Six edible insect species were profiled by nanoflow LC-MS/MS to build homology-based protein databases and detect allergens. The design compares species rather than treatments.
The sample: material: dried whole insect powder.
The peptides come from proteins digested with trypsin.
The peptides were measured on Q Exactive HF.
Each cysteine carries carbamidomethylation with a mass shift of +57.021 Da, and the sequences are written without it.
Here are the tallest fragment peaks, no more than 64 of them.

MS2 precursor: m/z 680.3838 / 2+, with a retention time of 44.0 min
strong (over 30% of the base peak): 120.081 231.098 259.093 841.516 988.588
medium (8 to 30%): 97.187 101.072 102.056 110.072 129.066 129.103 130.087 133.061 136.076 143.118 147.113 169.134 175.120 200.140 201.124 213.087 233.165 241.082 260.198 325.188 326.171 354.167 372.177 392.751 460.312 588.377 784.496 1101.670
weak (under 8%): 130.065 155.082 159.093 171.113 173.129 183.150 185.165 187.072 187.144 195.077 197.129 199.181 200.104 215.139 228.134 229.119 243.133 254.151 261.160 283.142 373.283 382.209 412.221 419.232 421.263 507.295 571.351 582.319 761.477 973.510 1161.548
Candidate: EEIFGPVQSIIK [95%]
Calculated monoisotopic mass: 1358.7446 Da
Intensity explained: 76%
Bond coverage: 9 of 11
Measured neutral mass: 1358.753 Da
Peak annotations: y1+ 147.113 | y2+ 260.198 | y3+ 373.283 | y4+ 460.312 | y5+ 588.377 | y7+ 784.496 | y7++ 392.751 | y8+ 841.516 | y8++ 421.263 | y9+ 988.588 | y10+ 1101.670 | b2+ 259.093 | b3+ 372.177 | y1-H2O+ 129.103 | y1-NH3+ 130.087 | y5-NH3+ 571.351 | b2-H2O+ 241.082 | b3-H2O+ 354.167 | a1+ 102.056 | a2+ 231.098 | internal GP 155.082 | internal PV-CO 169.134 | internal SI-CO 173.129 | internal PV 197.129 | internal VQ-CO 200.140 | internal SI 201.124 | internal EI-CO 215.139 | internal VQ 228.134 | internal IF-CO 233.165 | internal EI 243.133 | internal GPV 254.151 | internal IF 261.160 | internal PVQ 325.188 | internal GPVQ 382.209 | internal PVQS 412.221 | Imm-Q 101.072 | Imm-F 120.081